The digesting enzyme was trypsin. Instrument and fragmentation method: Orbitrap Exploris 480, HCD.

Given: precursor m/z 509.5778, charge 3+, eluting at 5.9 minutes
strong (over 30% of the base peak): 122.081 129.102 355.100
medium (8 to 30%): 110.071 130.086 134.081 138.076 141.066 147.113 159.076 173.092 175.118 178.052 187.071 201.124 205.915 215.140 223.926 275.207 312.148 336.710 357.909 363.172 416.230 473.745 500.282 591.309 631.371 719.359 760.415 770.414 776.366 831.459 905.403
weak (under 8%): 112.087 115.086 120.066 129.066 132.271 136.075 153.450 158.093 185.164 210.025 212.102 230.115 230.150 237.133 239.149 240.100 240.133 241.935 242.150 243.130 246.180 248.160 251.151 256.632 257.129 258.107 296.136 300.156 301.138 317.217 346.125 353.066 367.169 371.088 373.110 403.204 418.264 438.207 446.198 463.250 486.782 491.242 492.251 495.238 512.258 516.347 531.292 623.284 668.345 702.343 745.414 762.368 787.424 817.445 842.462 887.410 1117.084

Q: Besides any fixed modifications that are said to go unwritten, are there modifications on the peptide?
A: Negative.

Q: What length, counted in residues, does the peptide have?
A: Residue count: 16.

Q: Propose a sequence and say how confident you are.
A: ASHAAGQQGGDETAVK
Confidence: almost certain
Not ruled out: none

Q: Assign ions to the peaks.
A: 147.11 is y(1), 246.18 is y(2), 317.22 is y(3), 418.26 is y(4), 719.36 is y(7), 776.37 is y(8), 159.08 is b(2), 296.14 is b(3), 367.17 is b(4), 438.21 is b(5), 495.24 is b(6), 623.28 is b(7), 312.15 is b(7)^2, 129.10 is y(1)-H2O, 130.09 is y(1)-NH3, 201.12 is y(4)-NH3^2, 887.41 is y(9)-NH3, 141.07 is b(2)-H2O, 346.13 is internal DET, 110.07 is imm H

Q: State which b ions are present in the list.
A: b2, b3, b4, b5, b6 and b7.